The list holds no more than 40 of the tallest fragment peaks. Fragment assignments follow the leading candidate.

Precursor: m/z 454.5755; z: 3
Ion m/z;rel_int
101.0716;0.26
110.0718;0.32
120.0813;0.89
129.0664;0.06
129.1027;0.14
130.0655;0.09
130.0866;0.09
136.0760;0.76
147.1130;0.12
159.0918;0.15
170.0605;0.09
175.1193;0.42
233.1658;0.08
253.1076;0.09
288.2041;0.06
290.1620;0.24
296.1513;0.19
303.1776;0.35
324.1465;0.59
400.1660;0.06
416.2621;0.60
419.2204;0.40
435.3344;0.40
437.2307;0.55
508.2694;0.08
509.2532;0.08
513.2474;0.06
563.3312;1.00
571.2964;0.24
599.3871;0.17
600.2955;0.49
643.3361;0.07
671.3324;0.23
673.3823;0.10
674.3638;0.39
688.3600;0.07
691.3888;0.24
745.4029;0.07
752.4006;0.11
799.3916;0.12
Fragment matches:
175.1193,y1
303.1776,y2
416.2621,y3
563.3312,y4
691.3888,y5
324.1465,b2
437.2307,b3
600.2955,b4
671.3324,b5
799.3916,b6
674.3638,y5-17
745.4029,y6-17
419.2204,b3-18
296.1513,a2
643.3361,a5
101.0716,Imm-Q
110.0718,Imm-H
120.0813,Imm-F
136.0760,Imm-Y
159.0918,Imm-W
ID: HWLYAQFLQR, confident
Modifications: none
Formula: C66H92N18O14
Error: +0.5 ppm
Share of listed intensity explained: 77%
Backbone bonds with an ion: 8 of 9
Protein match: VWFA domain-containing protein (Tb07.26A24.970, Q57X62)
Position in protein: 652-661
Protein's organism: Trypanosoma brucei

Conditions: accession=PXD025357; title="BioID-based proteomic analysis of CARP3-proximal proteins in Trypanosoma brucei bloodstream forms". The analysed material came from Trypanosoma brucei. Sample details: material: cells; time: bloodstream form. The digestion used trypsin. Mass spectrometer used: Q Exactive. Where isotope peaks gave a fragment's charge, it was converted to its singly charged m/z.